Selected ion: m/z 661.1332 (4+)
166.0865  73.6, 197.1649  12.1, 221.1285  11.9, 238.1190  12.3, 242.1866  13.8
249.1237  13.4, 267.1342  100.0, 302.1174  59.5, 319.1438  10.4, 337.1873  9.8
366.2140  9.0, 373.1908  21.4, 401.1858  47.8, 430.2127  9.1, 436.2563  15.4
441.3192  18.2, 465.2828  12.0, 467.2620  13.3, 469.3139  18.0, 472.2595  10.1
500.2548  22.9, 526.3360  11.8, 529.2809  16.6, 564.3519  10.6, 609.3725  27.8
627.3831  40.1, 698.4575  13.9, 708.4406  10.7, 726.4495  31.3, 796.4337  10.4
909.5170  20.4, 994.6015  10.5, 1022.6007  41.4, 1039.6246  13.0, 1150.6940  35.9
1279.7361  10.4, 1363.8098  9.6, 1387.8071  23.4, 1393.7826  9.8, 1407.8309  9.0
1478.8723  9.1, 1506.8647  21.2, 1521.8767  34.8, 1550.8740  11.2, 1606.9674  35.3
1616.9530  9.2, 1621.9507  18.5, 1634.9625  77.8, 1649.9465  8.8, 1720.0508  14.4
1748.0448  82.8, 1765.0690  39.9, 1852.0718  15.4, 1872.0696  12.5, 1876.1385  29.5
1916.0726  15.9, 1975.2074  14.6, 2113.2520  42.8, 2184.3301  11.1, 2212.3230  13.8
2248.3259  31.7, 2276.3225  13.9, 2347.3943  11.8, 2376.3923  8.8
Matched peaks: y1 166.09 | b2 242.19 | y2-H2O 249.12 | y2 267.13 | PGM(ox) internal 302.12 | PGM(ox)V internal 401.19 | KPGM(ox) internal 430.21 | a5 441.32 | b5 469.31 | PGM(ox)VV internal 500.25 | b6 526.34 | b7-H2O 609.37 | b7 627.38 | a8 698.46 | b8-H2O 708.44 | b8 726.45 | b14 1363.81 | b16 1521.88 | a17 1606.97 | b17-H2O 1616.95 | b17 1634.96 | a18 1720.05 | b18 1748.04 | y18-CH4SO 1852.07 | b19 1876.14 | y18 1916.07 | b22-CH4SO 2113.25 | b23-CH4SO 2212.32 | a23 2248.33 | b23 2276.32
Best candidate: KIGGIGTVPVGRVETGIIKPGM(ox)VVTF [0.98]
Formula: C120H205N31O33S
Observed mass: 2640.504 Da
Order not shown by the fragments: K1-I2, G3-I5, P9-E14, T15-G16, P20-V23

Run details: Species: Caenorhabditis elegans. Recorded for this sample: strain: syp-4::ha(ie29); gfp::cosa-1(meIs8); genotype: HA-tagged SYP-4, GFP-tagged COSA-1; material: meiotic nuclei from germline; time: young adult (48 hours after L1); medium: peptone-enriched nematode growth medium with E. coli OP50; treatment: bait: anti-HA antibody (SYP-4::HA); extract: anti-HA immunoprecipitation, in-gel digestion. The sample was digested using chymotrypsin.